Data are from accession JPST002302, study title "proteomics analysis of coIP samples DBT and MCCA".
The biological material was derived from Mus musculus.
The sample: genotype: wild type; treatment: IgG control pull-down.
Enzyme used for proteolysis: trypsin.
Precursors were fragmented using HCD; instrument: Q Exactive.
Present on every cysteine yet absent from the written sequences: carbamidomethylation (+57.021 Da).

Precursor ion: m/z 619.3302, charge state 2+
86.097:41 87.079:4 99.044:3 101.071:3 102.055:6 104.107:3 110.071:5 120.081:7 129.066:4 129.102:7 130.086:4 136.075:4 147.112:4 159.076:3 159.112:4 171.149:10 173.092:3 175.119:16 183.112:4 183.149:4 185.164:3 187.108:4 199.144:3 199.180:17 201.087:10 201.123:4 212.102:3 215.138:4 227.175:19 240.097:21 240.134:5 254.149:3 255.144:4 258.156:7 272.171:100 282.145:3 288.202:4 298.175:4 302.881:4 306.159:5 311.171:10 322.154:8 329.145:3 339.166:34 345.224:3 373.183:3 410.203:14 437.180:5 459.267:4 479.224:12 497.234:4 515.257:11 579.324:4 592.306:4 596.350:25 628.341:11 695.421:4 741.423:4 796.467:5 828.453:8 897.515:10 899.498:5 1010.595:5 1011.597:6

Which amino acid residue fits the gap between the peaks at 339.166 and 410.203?
Spacing 71.037 -> alanine (A), residue mass 71.037.

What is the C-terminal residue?
Arginine, written R.

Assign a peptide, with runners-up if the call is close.
[Gln->pyro-Glu]-QQVASLIGADPR, secure

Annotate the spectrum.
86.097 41 Imm-L/I
87.079 4 ?
99.044 3 ?
101.071 3 Imm-Q
102.055 6 ?
104.107 3 ?
110.071 5 ?
120.081 7 ?
129.066 4 internal GA
129.102 7 ?
130.086 4 ?
136.075 4 ?
147.112 4 ?
159.076 3 internal AS
159.112 4 ?
171.149 10 ?
173.092 3 ?
175.119 16 y1
183.112 4 internal SL-H2O
183.149 4 ?
185.164 3 ?
187.108 4 ?
199.144 3 ?
199.180 17 internal LI-CO
201.087 10 ?
201.123 4 internal SL
212.102 3 a2
215.138 4 ?
227.175 19 internal LI
240.097 21 b2
240.134 5 ?
254.149 3 ?
255.144 4 y2-NH3
258.156 7 ?
272.171 100 y2
282.145 3 ?
288.202 4 ?
298.175 4 ?
302.881 4 ?
306.159 5 y6-NH3 2+
311.171 10 a3
322.154 8 ?
329.145 3 ?
339.166 34 b3
345.224 3 ?
373.183 3 ?
410.203 14 b4
437.180 5 ?
459.267 4 ?
479.224 12 b5-H2O
497.234 4 b5
515.257 11 y5
579.324 4 ?
592.306 4 b6-H2O
596.350 25 ?
628.341 11 y6
695.421 4 ?
741.423 4 y7
796.467 5 ?
828.453 8 y8
897.515 10 ?
899.498 5 y9
1010.595 5 ?
1011.597 6 ?

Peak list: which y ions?
y1, y2, y5, y6, y7, y8 and y9.

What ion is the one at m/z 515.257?
That peak, m/z 515.257, is y5: the last 5 residues (GADPR), charge 1+.

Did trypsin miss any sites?
Missed sites: 0.